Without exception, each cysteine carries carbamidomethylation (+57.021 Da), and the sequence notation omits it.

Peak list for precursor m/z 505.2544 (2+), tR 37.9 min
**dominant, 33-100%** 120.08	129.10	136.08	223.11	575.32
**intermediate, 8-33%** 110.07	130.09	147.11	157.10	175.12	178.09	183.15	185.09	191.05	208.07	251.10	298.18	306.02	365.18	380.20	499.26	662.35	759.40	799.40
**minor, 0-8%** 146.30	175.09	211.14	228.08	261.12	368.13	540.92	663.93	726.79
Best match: YSPSPLSMK (99%)
Modifications: none
Elemental formula: C45H72N10O14S
Monoisotopic mass: 1008.4950 Da
Mass error: -0.8 ppm
Share of listed intensity explained: 70%
Source protein: [Pyruvate dehydrogenase (acetyl-transferring)] kinase isozyme 4, mitochondrial (PDK4, Q16654)
Order not shown by the fragments: Y1-S2, P5-L6, S7-M8
What each peak is:
y1	147.11
y3	365.18
y5	575.32
y6	662.35
y7	759.40
y7++	380.20
b2	251.10
y1-H2O	129.10
y1-NH3	130.09
y2-NH3	261.12
a2	223.11
SP-CO internal	157.10
PL-CO internal	183.15
SP internal	185.09
PL internal	211.14
SPL internal	298.18
imm(Y)	136.08

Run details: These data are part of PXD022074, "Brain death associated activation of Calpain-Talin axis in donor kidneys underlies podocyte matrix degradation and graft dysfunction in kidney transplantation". Species: Homo sapiens. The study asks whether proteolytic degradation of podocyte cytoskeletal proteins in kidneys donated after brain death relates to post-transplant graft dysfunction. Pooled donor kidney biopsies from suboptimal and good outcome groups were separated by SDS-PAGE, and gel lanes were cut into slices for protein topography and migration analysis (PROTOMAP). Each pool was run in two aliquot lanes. Recorded for this sample: run type: fraction series; material: kidney cortex biopsy, pooled; fraction: gel slice 15. enzyme=trypsin. Acquired on Q Exactive HF.